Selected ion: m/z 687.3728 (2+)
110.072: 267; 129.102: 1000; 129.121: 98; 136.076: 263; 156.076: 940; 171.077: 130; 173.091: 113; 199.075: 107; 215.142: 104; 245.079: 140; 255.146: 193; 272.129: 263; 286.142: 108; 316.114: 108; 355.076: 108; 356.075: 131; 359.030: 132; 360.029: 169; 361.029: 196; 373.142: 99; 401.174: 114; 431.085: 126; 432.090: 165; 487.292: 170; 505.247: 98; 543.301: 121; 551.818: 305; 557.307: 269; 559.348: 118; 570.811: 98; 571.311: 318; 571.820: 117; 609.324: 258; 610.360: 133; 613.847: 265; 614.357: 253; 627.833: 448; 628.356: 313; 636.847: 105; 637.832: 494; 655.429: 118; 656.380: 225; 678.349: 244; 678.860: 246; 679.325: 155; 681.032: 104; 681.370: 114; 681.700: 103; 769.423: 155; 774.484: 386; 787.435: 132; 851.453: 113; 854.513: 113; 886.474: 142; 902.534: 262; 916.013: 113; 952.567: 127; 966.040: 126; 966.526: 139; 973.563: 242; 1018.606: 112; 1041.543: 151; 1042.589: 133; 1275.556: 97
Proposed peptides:
- VGDEAQSKRGILT: very strong
Formula: C57H100N18O21
Precursor error: +0.0 ppm
Share of listed intensity explained: 39%
Bond coverage: 9 of 12
Measured neutral mass: 1372.731 Da
Assigned peaks: 129.10 = a2+, 215.14 = y2-H2O+, 272.13 = b3+, 316.11 = internal DEA, 401.17 = b4+, 487.29 = y9++, 543.30 = y10-NH3++, 551.82 = y10++, 559.35 = y5+, 571.31 = b11++, 609.32 = y11++, 627.83 = b12++, 637.83 = y12++, 678.86 = prec-NH3++, 774.48 = y7+, 902.53 = y8+, 973.56 = y9+

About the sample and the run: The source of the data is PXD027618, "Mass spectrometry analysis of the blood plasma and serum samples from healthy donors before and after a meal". Source organism: Homo sapiens. Sample conditions: material: blood serum; clinical group: healthy; extract: endogenous peptides (below 10 kDa ultrafiltrate, C18 desalted). Enzyme field: none; sample not digested. Acquisition instrument: Q Exactive HF.